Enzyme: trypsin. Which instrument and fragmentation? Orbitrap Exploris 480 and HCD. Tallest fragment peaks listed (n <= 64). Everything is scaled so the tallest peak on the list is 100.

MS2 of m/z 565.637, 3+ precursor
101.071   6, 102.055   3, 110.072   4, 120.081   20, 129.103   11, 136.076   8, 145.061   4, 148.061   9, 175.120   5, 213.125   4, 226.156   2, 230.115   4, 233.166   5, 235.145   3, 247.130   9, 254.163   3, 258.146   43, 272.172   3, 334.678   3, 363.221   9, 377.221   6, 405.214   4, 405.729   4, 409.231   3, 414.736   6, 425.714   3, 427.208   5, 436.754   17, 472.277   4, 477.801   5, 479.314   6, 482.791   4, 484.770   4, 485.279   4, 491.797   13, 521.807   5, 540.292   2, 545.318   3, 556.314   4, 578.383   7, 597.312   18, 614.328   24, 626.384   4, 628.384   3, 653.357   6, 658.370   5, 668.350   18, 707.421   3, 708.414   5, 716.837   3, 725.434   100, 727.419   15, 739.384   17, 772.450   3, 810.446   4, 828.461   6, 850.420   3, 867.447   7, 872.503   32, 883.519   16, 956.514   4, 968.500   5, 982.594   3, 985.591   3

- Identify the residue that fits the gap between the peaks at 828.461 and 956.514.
  Here the gap is 128.053, a match for glutamine (Q) with its residue mass of 128.059.

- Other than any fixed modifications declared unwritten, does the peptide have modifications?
  None to report.

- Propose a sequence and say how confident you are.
  TRLNEITQAAGLHDR, 99%

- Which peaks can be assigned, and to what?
  101.071 imm(Q); 102.055 imm(E); 110.072 imm(H); 175.120 y1; 334.678 y6^2+; 405.729 b7-18^2+; 414.736 b7^2+; 425.714 y8-17^2+; 427.208 y3; 485.279 b4; 540.292 y4; 597.312 y5; 614.328 b5; 668.350 y6; 727.419 b6; 739.384 y7; 810.446 b7-18; 828.461 b7; 850.420 y8-17; 867.447 y8; 956.514 b8; 968.500 y9
Apparently also in the isolation window: SGLFPRPKVE [z=2] - 145.061 b2; 148.061 y1; 247.130 y2; 258.146 b3; 405.214 b4; 472.277 y4; 628.384 y5; 658.370 b6; 725.434 y6; 872.503 y7; 883.519 b8; 982.594 b9; 985.591 y8